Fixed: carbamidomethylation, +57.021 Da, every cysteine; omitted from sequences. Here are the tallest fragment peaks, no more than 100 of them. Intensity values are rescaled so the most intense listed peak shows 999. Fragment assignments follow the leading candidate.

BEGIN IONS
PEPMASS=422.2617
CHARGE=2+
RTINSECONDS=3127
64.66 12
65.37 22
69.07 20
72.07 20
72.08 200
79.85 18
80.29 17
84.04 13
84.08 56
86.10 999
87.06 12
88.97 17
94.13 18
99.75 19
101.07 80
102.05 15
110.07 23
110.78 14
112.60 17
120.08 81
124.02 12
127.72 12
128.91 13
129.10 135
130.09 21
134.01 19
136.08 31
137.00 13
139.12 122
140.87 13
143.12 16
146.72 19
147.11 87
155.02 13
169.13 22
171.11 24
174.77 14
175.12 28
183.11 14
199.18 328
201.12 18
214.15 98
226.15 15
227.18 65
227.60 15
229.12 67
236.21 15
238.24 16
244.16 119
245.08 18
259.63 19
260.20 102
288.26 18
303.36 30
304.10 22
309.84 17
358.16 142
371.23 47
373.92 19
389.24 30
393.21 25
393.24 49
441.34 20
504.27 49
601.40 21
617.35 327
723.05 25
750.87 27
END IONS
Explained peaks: 84.04 = immonium E-H2O | 84.08 = immonium K-NH3 | 86.10 = immonium L/I | 102.05 = immonium E | 129.10 = y1-H2O | 130.09 = y1-NH3 | 147.11 = y1 | 199.18 = a2 | 201.12 = int(LD-CO) | 227.18 = b2 | 229.12 = int(LD) | 245.08 = int(DE) | 260.20 = y2 | 358.16 = int(LDE) | 371.23 = y3-H2O | 389.24 = y3 | 504.27 = y4 | 617.35 = y5
Suggested sequence: LILDELK (moderate, 80%); else IIIDEIK (very weak, 15%)
The sequence fits with Ile and with Leu.

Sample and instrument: Source organism: Schistosoma mansoni. Recorded for this sample: material: esophageal fragment of adult worm; time: adult, 45 days after mouse infection. Peptides were generated by digestion with trypsin. Acquisition was done on Q Exactive HF.